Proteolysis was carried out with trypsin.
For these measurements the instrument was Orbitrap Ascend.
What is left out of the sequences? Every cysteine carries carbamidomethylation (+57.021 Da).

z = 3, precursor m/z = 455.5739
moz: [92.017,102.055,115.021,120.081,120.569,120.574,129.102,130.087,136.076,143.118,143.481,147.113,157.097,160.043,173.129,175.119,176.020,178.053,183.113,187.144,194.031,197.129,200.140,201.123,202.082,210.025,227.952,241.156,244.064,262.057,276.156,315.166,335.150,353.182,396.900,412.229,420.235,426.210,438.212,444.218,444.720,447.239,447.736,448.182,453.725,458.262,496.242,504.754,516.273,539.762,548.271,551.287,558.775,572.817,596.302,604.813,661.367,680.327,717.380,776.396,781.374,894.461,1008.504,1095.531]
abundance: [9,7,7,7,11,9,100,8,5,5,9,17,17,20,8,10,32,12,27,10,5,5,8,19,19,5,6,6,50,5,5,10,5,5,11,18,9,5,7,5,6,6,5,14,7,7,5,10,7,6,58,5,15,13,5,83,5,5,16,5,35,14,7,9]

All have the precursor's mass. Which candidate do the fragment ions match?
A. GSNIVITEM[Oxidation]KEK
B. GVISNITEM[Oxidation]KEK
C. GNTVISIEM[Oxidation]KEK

Select B (GVISNITEM[Oxidation]KEK). Tally of matched b and y ions: 7 for A, 13 for B and 4 for C.

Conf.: confident, 99%
Assignments:
E immonium	102.055
a2	129.102
y1-NH3	130.087
y1	147.113
b2	157.097
internal IS-CO	173.129
internal IS-H2O	183.113
internal IS	201.123
internal SN	202.082
y2	276.156
internal ISN	315.166
y7^2	447.736
y8-NH3^2	496.242
y8^2	504.754
y9-CH4SO^2	516.273
y9-NH3^2	539.762
y9^2	548.271
y4	551.287
y10-CH4SO^2	572.817
y10-NH3^2	596.302
y10^2	604.813
y5	680.327
y6-CH4SO	717.380
y6	781.374
y7	894.461
y8	1008.504
y9	1095.531